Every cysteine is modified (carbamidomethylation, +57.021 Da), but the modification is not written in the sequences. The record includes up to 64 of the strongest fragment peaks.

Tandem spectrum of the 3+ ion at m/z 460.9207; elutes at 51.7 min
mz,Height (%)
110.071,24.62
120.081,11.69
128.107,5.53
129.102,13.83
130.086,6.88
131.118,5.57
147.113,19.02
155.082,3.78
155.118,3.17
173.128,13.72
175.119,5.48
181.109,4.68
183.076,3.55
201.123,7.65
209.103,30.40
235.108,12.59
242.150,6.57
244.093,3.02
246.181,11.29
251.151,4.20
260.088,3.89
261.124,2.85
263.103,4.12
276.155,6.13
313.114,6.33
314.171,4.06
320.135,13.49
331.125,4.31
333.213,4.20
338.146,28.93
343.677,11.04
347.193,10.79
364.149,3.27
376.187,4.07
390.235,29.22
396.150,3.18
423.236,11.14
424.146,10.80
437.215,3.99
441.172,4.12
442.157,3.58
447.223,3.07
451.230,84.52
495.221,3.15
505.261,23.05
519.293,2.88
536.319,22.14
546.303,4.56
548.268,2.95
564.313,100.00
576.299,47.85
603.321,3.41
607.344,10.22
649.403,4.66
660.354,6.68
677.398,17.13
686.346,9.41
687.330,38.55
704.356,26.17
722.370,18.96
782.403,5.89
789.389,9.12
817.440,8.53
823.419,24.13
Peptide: HAELLLQADGSVK
Confidence in the match: near certain
Could also be: none
Calculated monoisotopic mass: 1379.7409 Da; Precursor mass error: -0.4 ppm; Cleavages seen: 11 of 12; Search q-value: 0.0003; Measured neutral mass: 1379.740 Da
Assigned peaks: 147.113: y1, 246.181: y2, 333.213: y3, 390.235: y4, 505.261: y5, 576.299: y6, 704.356: y7, 817.440: y8, 209.103: b2, 338.146: b3, 451.230: b4, 564.313: b5, 677.398: b6, 129.102: y1-H2O, 130.086: y1-NH3, 686.346: y7-H2O, 687.330: y7-NH3, 343.677: y7-H2O++, 320.135: b3-H2O, 546.303: b5-H2O, 181.109: a2, 423.236: a4, 536.319: a5, 649.403: a6, 242.150: int. LQ, 244.093: int. ADG, 260.088: int. DGS, 314.171: int. AEL, 331.125: int. ADGS, 110.071: imm H

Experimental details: The proteins were cleaved with trypsin. Spectra were acquired by HCD fragmentation; the instrument was Orbitrap Exploris 480.